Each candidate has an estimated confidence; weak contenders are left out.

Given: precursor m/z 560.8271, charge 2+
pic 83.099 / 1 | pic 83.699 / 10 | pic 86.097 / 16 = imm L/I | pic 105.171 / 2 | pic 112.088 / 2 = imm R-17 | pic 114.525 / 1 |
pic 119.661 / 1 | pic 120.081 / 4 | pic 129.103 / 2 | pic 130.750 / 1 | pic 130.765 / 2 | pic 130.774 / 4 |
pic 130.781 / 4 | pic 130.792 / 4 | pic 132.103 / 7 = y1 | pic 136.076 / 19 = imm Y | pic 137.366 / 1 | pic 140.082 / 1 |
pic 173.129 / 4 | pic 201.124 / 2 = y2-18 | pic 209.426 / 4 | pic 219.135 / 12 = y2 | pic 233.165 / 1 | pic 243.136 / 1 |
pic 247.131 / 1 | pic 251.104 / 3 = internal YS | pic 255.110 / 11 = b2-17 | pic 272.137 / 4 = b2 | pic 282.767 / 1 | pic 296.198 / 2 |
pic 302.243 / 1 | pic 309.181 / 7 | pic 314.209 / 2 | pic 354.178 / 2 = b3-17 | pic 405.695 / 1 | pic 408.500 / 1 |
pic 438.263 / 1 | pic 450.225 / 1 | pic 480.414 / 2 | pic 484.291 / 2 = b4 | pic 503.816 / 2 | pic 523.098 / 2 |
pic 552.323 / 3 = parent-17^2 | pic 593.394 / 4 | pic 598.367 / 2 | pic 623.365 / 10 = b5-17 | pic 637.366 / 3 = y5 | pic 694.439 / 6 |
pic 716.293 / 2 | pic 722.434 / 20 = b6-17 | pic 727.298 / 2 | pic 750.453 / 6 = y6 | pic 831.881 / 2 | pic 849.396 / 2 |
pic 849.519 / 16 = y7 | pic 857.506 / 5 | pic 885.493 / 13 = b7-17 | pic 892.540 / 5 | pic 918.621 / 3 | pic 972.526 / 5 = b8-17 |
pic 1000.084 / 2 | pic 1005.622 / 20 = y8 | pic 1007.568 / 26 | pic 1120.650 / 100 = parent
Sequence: DRVLRVYSI
Probability: 99%
Modifications: none | Molecular formula: C50H85N15O14 | Monoisotopic mass: 1119.6400 Da | Mass error: -0.4 ppm | Intensity explained: 68% | Backbone bonds with an ion: 6 of 8 | Observed mass: 1119.640 Da

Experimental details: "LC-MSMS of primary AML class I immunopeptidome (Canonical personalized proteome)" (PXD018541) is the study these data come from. The sample material stems from Homo sapiens. The sample: material: leukemic blasts; clinical group: acute myeloid leukemia; extract: MHC class I peptides. These are peptides measured without any protease digest. MS instrument: Q Exactive HF.